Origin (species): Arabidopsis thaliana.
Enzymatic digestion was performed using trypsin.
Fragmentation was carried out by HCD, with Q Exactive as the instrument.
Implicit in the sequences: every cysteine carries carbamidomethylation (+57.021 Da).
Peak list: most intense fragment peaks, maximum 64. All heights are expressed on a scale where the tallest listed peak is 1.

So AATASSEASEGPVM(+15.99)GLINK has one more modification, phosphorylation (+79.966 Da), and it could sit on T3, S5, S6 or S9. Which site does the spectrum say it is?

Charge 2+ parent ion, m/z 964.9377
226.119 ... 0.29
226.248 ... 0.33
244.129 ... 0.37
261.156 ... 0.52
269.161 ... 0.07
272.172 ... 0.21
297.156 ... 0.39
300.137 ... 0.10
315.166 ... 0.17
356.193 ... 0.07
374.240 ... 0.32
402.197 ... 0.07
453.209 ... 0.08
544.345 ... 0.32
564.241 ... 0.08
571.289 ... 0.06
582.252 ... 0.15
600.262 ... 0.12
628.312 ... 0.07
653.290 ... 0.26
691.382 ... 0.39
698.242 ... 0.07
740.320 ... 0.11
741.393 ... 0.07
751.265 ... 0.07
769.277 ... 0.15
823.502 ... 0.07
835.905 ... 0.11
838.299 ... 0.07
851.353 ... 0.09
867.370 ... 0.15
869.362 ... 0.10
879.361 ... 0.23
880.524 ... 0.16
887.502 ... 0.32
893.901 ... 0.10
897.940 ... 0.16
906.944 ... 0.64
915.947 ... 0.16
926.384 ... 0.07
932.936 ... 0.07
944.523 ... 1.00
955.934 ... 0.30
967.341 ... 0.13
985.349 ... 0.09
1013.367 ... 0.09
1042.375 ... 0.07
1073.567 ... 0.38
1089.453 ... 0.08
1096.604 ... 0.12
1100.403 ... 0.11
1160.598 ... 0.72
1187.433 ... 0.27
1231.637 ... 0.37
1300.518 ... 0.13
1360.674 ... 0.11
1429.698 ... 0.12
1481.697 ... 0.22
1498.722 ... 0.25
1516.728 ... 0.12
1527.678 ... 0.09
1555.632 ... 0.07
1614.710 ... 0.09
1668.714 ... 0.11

The site is S6, and the peptide is written AATASS(+79.97)EASEGPVM(+15.99)GLINK. What is seen for b5 at 402.197 and y14 at 1527.678 fits S6 and does not fit S5. A fit to b4 at 315.166, y14 at 1527.678 and y15 at 1614.710 is obtained with S6 and not with T3. Looking at b8 at 769.277, y11 at 1160.598 and y12 at 1231.637, the match is with S6, not with S9.

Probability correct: 0.98
Peak labels:
b3-H2O 226.119
b3 244.129
y2 261.156
b4-H2O 297.156
b4 315.166
y3 374.240
b5 402.197
y5 544.345
b7-H3PO4 600.262
y6 691.382
b7 698.242
b8-H2O 751.265
b8 769.277
y8-CH4SO 823.502
b9-H2O 838.299
y9-CH4SO 880.524
y8 887.502
y17(2+) 893.901
precursor-H3PO4(2+) 915.947
precursor-CH4SO(2+) 932.936
y9 944.523
precursor-H2O(2+) 955.934
b10-H2O 967.341
b10 985.349
b11 1042.375
y10 1073.567
y11-CH4SO 1096.604
y11 1160.598
y12 1231.637
y13 1360.674
y14-H3PO4 1429.698
y15-H3PO4 1516.728
y14 1527.678
b16 1555.632
y15 1614.710
b17 1668.714